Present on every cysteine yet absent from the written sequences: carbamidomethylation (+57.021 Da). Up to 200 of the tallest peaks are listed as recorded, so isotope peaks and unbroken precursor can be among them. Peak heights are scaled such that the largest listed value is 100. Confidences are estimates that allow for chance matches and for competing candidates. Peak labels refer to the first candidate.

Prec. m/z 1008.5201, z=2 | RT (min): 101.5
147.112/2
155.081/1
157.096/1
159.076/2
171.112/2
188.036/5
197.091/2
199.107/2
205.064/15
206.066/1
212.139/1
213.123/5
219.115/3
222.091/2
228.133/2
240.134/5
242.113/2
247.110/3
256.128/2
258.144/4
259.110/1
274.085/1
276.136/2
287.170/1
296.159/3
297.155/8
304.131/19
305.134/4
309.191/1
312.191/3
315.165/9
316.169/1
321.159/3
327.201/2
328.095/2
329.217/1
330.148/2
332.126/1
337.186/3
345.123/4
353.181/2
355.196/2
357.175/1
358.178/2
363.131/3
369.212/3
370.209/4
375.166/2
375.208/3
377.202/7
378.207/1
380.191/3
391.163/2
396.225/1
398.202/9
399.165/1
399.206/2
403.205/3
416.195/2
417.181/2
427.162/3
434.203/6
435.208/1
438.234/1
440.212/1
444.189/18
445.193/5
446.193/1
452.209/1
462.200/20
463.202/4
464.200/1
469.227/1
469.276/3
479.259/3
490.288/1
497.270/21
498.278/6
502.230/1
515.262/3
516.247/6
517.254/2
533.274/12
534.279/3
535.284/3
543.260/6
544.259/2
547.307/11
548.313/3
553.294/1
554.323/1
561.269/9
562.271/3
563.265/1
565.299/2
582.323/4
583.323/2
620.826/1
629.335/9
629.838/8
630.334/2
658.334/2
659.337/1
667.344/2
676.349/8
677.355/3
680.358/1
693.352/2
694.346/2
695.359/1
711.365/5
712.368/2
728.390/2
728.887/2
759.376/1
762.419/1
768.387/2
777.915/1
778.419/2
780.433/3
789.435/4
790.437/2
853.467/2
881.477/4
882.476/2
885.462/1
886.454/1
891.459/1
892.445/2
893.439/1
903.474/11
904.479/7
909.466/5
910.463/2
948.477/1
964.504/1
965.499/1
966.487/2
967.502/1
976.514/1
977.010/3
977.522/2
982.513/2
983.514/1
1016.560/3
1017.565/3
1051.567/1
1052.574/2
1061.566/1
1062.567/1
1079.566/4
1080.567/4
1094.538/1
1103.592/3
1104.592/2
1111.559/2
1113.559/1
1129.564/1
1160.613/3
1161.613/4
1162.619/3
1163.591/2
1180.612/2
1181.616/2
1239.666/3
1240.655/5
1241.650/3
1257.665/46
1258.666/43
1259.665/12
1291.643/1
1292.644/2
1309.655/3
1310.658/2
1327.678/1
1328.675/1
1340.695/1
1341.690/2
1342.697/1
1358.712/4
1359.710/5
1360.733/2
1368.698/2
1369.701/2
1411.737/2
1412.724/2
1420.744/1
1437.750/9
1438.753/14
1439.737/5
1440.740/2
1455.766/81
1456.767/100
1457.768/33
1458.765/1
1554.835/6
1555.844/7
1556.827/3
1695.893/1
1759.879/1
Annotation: y1 = 147.112 | y3 = 377.202 | y4 = 490.288 | y5 = 547.307 | y6 = 676.349 | y7 = 789.435 | y8 = 903.474 | y9 = 1016.560 | y10 = 1103.592 | y11 = 1160.613 | y12 = 1257.665 | y12^2 = 629.335 | y13 = 1358.712 | y14 = 1455.766 | y14^2 = 728.390 | y15 = 1554.835 | y15^2 = 777.915 | b2 = 159.076 | b3 = 258.144 | b4 = 315.165 | b5 = 462.200 | b6 = 561.269 | b8 = 759.376 | b12 = 1113.559 | b14 = 1340.695 | y6-H2O = 658.334 | y8-H2O = 885.462 | y8-NH3 = 886.454 | y12-H2O = 1239.666 | y12-NH3^2 = 620.826 | y13-NH3 = 1341.690 | y14-H2O = 1437.750 | b3-H2O = 240.134 | b4-H2O = 297.155 | b5-CH4SO = 398.202 | b5-H2O = 444.189 | b6-CH4SO = 497.270 | b6-H2O = 543.260 | a4 = 287.170 | a5 = 434.203 | a6 = 533.274 | p-CH4SO^2 = 976.514 | int. PG = 155.081 | int. VG = 157.096 | int. AV = 171.112 | int. PT = 199.107 | int. GM(ox) = 205.064 | int. M(ox)V-CO = 219.115 | int. IN = 228.133 | int. PGS = 242.113 | int. M(ox)V = 247.110 | int. TPG = 256.128 | int. PTP = 296.159 | int. VGM(ox) = 304.131 | int. PTPG = 353.181 | int. PGSI = 355.196 | int. NLE = 357.175 | int. AVGM(ox) = 375.166 | int. PTPGS = 440.212 | int. PTPGSI = 553.294 | int. PGSINL = 582.323 | int. GM(ox) 13C = 206.066 | int. VGM(ox) 13C = 305.134 | b4 13C = 316.169 | y3 13C = 378.207 | b5-CH4SO 13C = 399.206 | a5 13C = 435.208 | b5-H2O 13C = 445.193 | b5-H2O 13C2 = 446.193 | b5 13C = 463.202 | b6-CH4SO 13C = 498.278 | a6 13C = 534.279 | b6-H2O 13C = 544.259 | y5 13C = 548.313 | b6 13C = 562.271 | int. PGSINL 13C = 583.323 | y12^2 13C = 629.838 | y12^2 13C2 = 630.334 | y6-H2O 13C = 659.337 | y6 13C = 677.355 | y14^2 13C = 728.887 | y7 13C = 790.437 | y8 13C = 904.479 | p-CH4SO^2 13C = 977.010 | y9 13C = 1017.565 | y10 13C = 1104.592 | y11 13C = 1161.613 | y11 13C2 = 1162.619 | y12 13C = 1258.666 | y12 13C2 = 1259.665 | y13-NH3 13C = 1342.697 | y13 13C = 1359.710 | y14-H2O 13C = 1438.753 | y14 13C = 1456.767 | y14 13C2 = 1457.768 | y14 13C3 = 1458.765 | y15 13C = 1555.844
First choice: SAVGM(ox)VPTPGSINLEGLTEK (99%)
Elemental formula: C86H146N22O31S
Calculated mass: 2015.0245 Da
Mass error: +0.6 ppm
Intensity explained: 77%
Bond coverage: 17 of 19
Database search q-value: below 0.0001
Protein: phosphoenolpyruvate carboxykinase (GTP) (MEDL_62346, A0A8S3VAP4)
Organism: Mytilus edulis
Measured neutral mass: 2015.026 Da

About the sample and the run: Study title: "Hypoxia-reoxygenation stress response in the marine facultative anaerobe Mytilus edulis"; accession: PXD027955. Organism(s): Mytilus edulis. Experimental condition: material: digestive gland mitochondria; extract: phosphoprotein enrichment; treatment: normoxic control. Digestion was done with trypsin. Recorded on Q Exactive.